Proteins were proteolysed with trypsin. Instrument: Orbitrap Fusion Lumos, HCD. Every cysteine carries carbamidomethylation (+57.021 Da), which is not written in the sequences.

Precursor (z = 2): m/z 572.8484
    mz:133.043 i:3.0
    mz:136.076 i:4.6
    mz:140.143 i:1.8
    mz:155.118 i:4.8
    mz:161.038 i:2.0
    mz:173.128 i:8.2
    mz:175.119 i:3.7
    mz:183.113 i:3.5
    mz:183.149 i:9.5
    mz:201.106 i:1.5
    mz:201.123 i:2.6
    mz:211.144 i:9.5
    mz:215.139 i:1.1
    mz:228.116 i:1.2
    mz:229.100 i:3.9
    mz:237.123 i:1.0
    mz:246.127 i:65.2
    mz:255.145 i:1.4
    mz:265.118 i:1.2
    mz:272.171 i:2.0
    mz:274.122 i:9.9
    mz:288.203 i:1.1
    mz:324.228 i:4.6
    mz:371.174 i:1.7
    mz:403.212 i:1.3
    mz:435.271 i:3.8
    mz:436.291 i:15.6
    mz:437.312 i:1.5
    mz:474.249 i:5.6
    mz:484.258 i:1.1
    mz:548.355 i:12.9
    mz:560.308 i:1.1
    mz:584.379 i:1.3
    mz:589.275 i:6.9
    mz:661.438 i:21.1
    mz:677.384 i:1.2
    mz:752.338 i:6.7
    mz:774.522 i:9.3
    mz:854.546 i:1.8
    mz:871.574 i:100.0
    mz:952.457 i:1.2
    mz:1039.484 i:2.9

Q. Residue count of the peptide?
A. Residue count: 9.

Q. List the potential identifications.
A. CLPLIIFLR
Certainty: confident

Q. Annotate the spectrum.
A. 175.119 -> y1, 288.203 -> y2, 435.271 -> y3, 548.355 -> y4, 661.438 -> y5, 774.522 -> y6, 871.574 -> y7, 436.291 -> y7 2+, 274.122 -> b2, 371.174 -> b3, 484.258 -> b4, 854.546 -> y7-NH3, 133.043 -> a1, 246.127 -> a2, 183.149 -> internal LP-CO, 211.144 -> internal LP, 324.228 -> internal LPL, 437.312 -> internal LPLI, 584.379 -> internal PLIIF

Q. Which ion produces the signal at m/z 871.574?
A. That's y7 at m/z 871.574, in other words the last 7 residues (PLIIFLR), charge 1+.

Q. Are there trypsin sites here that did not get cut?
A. Count: 0.